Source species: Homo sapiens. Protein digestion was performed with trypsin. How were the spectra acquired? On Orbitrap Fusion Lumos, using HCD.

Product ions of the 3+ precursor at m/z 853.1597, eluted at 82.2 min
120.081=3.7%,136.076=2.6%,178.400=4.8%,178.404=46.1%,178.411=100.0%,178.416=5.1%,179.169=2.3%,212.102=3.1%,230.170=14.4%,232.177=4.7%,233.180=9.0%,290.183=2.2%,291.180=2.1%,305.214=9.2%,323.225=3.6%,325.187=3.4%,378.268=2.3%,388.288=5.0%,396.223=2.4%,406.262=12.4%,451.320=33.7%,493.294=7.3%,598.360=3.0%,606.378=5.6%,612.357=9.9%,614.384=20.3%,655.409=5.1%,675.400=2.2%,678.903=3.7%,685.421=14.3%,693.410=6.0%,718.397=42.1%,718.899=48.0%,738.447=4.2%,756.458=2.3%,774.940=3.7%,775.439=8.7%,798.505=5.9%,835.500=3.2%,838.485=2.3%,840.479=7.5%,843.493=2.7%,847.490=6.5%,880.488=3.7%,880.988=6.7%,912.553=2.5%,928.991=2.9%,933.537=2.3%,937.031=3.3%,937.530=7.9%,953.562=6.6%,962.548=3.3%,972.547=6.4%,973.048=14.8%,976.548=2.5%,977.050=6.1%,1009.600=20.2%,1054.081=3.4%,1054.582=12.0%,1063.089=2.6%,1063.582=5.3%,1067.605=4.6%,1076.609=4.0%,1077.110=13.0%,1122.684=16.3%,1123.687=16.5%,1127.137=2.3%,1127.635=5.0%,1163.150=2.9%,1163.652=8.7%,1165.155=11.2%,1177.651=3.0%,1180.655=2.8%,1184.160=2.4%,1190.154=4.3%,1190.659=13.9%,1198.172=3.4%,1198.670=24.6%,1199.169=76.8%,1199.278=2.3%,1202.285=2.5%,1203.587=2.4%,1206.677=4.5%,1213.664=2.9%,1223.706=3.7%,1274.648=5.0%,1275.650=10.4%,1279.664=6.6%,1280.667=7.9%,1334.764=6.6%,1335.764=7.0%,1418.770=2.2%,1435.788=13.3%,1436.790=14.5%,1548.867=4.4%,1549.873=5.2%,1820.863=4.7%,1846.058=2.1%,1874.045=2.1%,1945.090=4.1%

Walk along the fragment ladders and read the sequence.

The 3+ precursor at m/z 853.1597 corresponds to a neutral mass of 2556.457 Da.

y ladder, read from the C-terminal end, beginning with water plus a proton (19.018):
y1 451.320: +432.302 = K(+304.21)
y2 614.384: +163.064 = Y
y3 685.421: +71.037 = A
y4 798.505: +113.084 = L/I
y5 912.553: +114.048 = N
y6 1009.600: +97.047 = P
y7 1122.684: +113.084 = L/I
y9 1334.764: +212.080 = a gap that fits D + P (order open)
Step from the final y ion to the whole peptide (MH+): 1222.70 = residues left unassigned

b fragments, read from the N-terminus, starting with one proton (1.007):
b1 406.262: +405.255 = T with the terminal +304.21
b2 493.294: +87.032 = S
b3 606.378: +113.084 = L/I
b4 693.410: +87.032 = S
b5 840.479: +147.069 = F
b6 953.562: +113.083 = L/I
b7 1067.605: +114.043 = N
b8 1223.706: +156.101 = R
b10 1435.788: +212.082 = a gap that fits D + P (order open)
b11 1548.867: +113.079 = L/I

Combined: [+304.2071]-TSLSFLNR{212.082}LPNLAYK[+304.2071]. These steps give only the mass of each gap. Each L may be isoleucine.

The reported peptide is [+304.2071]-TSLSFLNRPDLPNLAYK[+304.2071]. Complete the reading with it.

The gap of 212.082 is PD, calculated 212.080.
Whole peptide: calculated 2556.456 Da, measured 2556.457.

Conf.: 99%
Annotation:
* 451.320 = y1+
* 614.384 = y2+
* 685.421 = y3+
* 798.505 = y4+
* 912.553 = y5+
* 1009.600 = y6+
* 1122.684 = y7+
* 1334.764 = y9+
* 976.548 = y14++
* 1076.609 = y16++
* 406.262 = b1+
* 493.294 = b2+
* 606.378 = b3+
* 693.410 = b4+
* 840.479 = b5+
* 953.562 = b6+
* 1067.605 = b7+
* 1223.706 = b8+
* 612.357 = b8++
* 1435.788 = b10+
* 718.397 = b10++
* 1548.867 = b11+
* 774.940 = b11++
* 880.488 = b13++
* 937.031 = b14++
* 972.547 = b15++
* 1054.081 = b16++
* 675.400 = b4-H2O+
* 1206.677 = b8-NH3+
* 1418.770 = b10-NH3+
* 378.268 = a1+
* 847.490 = p-NH3+++
* 325.187 = int. LPN
* 396.223 = int. PNLA
* 120.081 = F immonium
* 136.076 = Y immonium
* 305.214 = tag ion
* 718.899 = b10++ isotope
* 880.988 = b13++ isotope
* 1123.687 = y7+ isotope
* 1335.764 = y9+ isotope
* 1436.790 = b10+ isotope
* 1549.873 = b11+ isotope